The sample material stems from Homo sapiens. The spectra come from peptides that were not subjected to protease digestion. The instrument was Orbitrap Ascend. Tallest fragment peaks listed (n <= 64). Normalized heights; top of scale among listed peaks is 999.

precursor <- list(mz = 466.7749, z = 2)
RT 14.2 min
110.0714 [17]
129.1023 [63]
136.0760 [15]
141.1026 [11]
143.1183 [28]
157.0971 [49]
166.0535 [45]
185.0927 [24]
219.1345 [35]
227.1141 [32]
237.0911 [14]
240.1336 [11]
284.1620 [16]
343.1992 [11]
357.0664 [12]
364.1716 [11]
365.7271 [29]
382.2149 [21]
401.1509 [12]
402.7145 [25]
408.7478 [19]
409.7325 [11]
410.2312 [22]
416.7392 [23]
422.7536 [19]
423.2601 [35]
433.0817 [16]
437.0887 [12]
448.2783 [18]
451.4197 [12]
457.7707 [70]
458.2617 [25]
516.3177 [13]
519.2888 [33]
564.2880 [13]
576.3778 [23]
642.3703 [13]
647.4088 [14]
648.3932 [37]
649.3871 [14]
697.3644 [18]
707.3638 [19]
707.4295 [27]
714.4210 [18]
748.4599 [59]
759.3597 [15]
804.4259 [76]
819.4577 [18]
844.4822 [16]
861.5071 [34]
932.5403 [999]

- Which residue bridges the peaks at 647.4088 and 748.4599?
  That is a gap of 101.0511, so it matches threonine (T) (residue mass 101.0477).

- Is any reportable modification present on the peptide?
  No modifications to list.

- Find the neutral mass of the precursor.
  931.535 Da, the result of (m/z minus 1.00728) times 2.

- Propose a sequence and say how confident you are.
  SPTAKTKSL
Conf.: confident

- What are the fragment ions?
  219.1345 = y2 | 448.2783 = y4 | 576.3778 = y5 | 647.4088 = y6 | 748.4599 = y7 | 423.2601 = y8^2 | 185.0927 = b2 | 714.4210 = b7 | 365.7271 = y7-H2O^2 | 157.0971 = a2 | 457.7707 = parent-H2O^2 | 458.2617 = parent-NH3^2 | 932.5403 = parent